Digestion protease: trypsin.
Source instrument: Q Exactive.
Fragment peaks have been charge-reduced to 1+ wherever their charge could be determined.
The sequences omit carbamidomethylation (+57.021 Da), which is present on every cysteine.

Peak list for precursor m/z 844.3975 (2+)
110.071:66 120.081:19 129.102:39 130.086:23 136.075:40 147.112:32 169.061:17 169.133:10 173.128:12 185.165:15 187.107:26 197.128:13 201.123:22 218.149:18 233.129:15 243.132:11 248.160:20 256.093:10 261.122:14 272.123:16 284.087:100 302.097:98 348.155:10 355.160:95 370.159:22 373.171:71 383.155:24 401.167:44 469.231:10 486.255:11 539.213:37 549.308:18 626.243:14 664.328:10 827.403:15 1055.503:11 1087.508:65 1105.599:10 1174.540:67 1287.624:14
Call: EGDVISPYYDSMIAK, 0.99
Modifications: none
Calculated monoisotopic mass: 1686.7811 Da
Intensity explained: 69%
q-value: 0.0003
Precursor neutral mass: 1686.780 Da
Labelled peaks: 129.102 [y1-18]; 130.086 [y1-17]; 136.075 [imm(Y)]; 147.112 [y1]; 169.061 [b2-18]; 201.123 [y2-17]; 218.149 [y2]; 233.129 [internal-PY-28]; 261.122 [internal-PY]; 272.123 [internal-GDV]; 284.087 [b3-18]; 302.097 [b3]; 348.155 [internal-SPY]; 373.171 [a4]; 383.155 [b4-18]; 401.167 [b4]; 539.213 [internal-PYYD]; 549.308 [y5]; 626.243 [internal-PYYDS]; 664.328 [y6]; 827.403 [y7]; 1087.508 [y9]; 1174.540 [y10]; 1287.624 [y11]